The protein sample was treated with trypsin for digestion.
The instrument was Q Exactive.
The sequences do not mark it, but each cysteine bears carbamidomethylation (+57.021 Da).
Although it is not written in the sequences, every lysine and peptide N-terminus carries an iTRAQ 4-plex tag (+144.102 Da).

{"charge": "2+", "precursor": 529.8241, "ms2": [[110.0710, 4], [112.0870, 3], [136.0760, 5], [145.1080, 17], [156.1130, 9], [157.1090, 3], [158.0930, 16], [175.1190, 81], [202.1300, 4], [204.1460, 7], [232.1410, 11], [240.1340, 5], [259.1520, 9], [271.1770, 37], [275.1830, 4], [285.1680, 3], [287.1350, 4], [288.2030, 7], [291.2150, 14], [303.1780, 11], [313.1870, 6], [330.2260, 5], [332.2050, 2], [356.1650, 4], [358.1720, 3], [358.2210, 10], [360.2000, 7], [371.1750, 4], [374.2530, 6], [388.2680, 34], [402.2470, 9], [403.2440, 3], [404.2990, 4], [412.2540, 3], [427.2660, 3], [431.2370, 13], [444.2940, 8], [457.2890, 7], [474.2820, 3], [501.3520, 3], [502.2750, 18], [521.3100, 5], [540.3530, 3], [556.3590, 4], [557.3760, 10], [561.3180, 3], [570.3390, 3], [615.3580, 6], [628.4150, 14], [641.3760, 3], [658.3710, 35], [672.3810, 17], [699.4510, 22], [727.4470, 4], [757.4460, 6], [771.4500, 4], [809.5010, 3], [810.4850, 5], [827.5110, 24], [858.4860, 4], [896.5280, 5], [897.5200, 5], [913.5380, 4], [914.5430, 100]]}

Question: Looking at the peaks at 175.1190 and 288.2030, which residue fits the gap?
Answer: The residue matching the gap of 113.0840 is leucine or isoleucine (L/I), residue mass 113.0841.

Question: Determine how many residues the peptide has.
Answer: Length: 9 residues.

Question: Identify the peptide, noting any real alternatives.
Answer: SQAALGVLR [99%]

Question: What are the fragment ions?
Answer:
| m/z | ion |
|---|---|
| 175.1190 | y1 |
| 288.2030 | y2 |
| 444.2940 | y4 |
| 557.3760 | y5 |
| 628.4150 | y6 |
| 699.4510 | y7 |
| 827.5110 | y8 |
| 232.1410 | b1 |
| 360.2000 | b2 |
| 431.2370 | b3 |
| 502.2750 | b4 |
| 615.3580 | b5 |
| 672.3810 | b6 |
| 771.4500 | b7 |
| 157.1090 | y1-H2O |
| 158.0930 | y1-NH3 |
| 271.1770 | y2-NH3 |
| 427.2660 | y4-NH3 |
| 540.3530 | y5-NH3 |
| 810.4850 | y8-NH3 |
| 204.1460 | a1 |
| 332.2050 | a2 |
| 403.2440 | a3 |
| 474.2820 | a4 |
| 521.3100 | prec-NH3++ |
| 313.1870 | internal AALG |
| 112.0870 | imm(R-NH3) |
| 145.1080 | whole tag |

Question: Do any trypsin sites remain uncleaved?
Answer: The peptide contains none.

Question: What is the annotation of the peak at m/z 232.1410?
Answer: Peak at m/z 232.1410, assigned b1: the first residue (S), charge 1+.

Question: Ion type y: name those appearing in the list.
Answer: y1, y2, y4, y5, y6, y7 and y8.